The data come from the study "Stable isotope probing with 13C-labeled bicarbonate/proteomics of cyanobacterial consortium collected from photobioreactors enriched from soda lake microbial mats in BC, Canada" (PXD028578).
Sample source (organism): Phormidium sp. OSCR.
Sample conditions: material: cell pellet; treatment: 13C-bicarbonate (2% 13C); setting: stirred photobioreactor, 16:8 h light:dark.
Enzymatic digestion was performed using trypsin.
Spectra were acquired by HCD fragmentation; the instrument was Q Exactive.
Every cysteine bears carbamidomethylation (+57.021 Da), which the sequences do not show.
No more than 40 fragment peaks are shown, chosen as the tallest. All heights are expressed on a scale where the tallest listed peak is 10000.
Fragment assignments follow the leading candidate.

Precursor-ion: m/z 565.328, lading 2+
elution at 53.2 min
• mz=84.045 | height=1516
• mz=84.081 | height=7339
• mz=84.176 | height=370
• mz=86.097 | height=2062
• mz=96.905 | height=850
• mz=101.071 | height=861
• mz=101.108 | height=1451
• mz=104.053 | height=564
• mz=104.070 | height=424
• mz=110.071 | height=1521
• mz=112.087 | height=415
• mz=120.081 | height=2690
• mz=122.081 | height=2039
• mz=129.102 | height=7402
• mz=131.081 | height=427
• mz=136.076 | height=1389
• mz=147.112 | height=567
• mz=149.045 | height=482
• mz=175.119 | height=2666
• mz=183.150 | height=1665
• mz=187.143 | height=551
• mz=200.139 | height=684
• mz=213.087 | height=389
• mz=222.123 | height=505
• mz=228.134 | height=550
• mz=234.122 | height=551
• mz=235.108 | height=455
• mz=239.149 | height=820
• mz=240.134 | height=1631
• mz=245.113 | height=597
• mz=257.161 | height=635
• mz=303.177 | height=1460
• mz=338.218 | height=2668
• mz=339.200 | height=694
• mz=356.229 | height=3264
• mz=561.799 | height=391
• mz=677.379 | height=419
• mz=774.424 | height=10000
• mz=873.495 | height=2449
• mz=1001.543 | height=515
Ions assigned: y1 at 175.119, y2 at 303.177, y6 at 774.424, y7 at 873.495, y8 at 1001.543, b2 at 257.161, b3 at 356.229, b2-H2O at 239.149, b2-NH3 at 240.134, b3-H2O at 338.218, b3-NH3 at 339.200, a1 at 101.108, int. QV-CO at 200.139, int. QV at 228.134, Q-NH3 immonium at 84.045, K-NH3 immonium at 84.081, Q immonium at 101.071, R-NH3 immonium at 112.087, F immonium at 120.081
Call: KQVPVFQQR - high, 99%
Chemical formula: C51H84N16O13
Theoretical neutral mass: 1128.6404 Da
Share of listed intensity explained: 64%
Cleavages seen: 5 of 8
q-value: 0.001
Precursor neutral mass: 1128.641 Da